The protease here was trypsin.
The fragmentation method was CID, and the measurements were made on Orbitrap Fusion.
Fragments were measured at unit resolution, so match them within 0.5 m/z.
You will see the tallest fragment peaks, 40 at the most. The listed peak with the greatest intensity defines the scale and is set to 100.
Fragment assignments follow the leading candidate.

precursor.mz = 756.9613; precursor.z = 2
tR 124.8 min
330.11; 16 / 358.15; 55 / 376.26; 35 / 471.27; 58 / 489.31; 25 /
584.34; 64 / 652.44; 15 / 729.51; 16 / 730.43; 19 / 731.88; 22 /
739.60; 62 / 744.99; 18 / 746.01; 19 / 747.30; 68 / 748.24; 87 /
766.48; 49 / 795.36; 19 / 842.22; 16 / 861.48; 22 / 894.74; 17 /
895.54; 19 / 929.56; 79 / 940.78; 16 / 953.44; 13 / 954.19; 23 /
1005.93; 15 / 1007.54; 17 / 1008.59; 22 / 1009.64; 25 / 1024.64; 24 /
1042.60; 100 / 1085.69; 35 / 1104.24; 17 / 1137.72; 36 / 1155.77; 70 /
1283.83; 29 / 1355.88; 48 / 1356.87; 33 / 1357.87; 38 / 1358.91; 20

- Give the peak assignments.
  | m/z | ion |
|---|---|
| 376.26 | y1 +K[TMT6plex] |
| 489.31 | y2 +L |
| 652.44 | y3 +Y |
| 766.48 | y4 +N |
| 929.56 | y5 +Y |
| 1042.60 | y6 +L |
| 1155.77 | y7 +I |
| 358.15 | b1 +[TMT6plex]-Q |
| 471.27 | b2 +I |
| 584.34 | b3 +L |
| 861.48 | b5 +YN |
| 1024.64 | b6 +Y |
| 1137.72 | b7 +L |
| 729.51 | b4-H2O |
| 730.43 | b4-NH3 |
| 1007.54 | b6-NH3 |
| 330.11 | a1 |
| 748.24 | precursor-H2O^2 |

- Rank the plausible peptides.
  [TMT6plex]-QILYNYLK[TMT6plex], 0.99

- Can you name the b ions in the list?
  b1, b2, b3, b5, b6 and b7.